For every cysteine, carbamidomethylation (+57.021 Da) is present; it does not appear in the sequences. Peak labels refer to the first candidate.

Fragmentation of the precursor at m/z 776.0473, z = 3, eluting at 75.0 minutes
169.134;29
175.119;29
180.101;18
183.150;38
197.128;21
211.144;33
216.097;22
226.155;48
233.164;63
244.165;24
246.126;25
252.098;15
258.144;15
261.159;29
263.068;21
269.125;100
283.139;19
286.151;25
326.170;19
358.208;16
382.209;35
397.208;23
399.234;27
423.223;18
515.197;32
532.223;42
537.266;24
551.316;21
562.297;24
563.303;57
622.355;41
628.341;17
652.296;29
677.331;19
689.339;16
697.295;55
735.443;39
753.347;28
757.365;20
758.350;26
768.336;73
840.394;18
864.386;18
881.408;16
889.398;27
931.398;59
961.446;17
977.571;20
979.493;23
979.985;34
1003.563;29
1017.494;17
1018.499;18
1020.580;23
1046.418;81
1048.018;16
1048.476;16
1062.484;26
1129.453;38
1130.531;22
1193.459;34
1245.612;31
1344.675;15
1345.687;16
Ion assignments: [(423.223, "y3 +FEK"), (537.266, "y4 +N"), (697.295, "y5 +C"), (768.336, "y6 +A"), (931.398, "y7 +Y"), (286.151, "b2 +K(+43.01)N"), (399.234, "b3 +L"), (258.144, "y2-H2O"), (269.125, "b2-NH3"), (382.209, "b3-NH3")]
Leading candidate: K(+43.01)NLPKPVDALM(+15.99)EYACNFEK
Confidence in the match: 35%
Neutral mass: 2325.120 Da

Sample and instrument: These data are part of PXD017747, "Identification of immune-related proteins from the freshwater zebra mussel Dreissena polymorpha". Source organism: Dreissena polymorpha. Digestion protease: trypsin. Tandem mass spectra were obtained on Q Exactive HF.